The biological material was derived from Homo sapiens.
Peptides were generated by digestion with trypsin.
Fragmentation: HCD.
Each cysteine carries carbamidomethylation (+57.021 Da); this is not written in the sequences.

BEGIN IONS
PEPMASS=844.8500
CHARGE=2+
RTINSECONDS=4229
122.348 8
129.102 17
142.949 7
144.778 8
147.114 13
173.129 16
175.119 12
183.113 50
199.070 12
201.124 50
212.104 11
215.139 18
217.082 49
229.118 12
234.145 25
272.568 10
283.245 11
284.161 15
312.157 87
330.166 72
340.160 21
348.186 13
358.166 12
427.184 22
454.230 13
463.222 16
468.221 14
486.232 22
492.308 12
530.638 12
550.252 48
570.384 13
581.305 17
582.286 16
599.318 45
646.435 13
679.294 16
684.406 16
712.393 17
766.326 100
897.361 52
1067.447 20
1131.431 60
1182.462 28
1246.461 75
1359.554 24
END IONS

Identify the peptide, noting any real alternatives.
ISELDSM(ox)MSESDNSK
Conf.: 0.90

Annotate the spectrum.
147.114 y1+ +K | 234.145 y2+ +S | 348.186 y3+ +N | 463.222 y4+ +D | 550.252 y5+ +S | 679.294 y6+ +E | 766.326 y7+ +S | 897.361 y8+ +M | 1131.431 y10+ +SM(ox) | 1246.461 y11+ +D | 1359.554 y12+ +L | 201.124 b2+ +IS | 330.166 b3+ +E | 129.102 y1-H2O+ | 1182.462 y11-CH4SO+ | 183.113 b2-H2O+ | 312.157 b3-H2O+ | 173.129 a2+ | 199.070 internal SE-H2O | 217.082 internal SE | 229.118 internal LD

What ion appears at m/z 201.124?
It is b2+ at m/z 201.124: the first 2 residues (IS), charge 1+.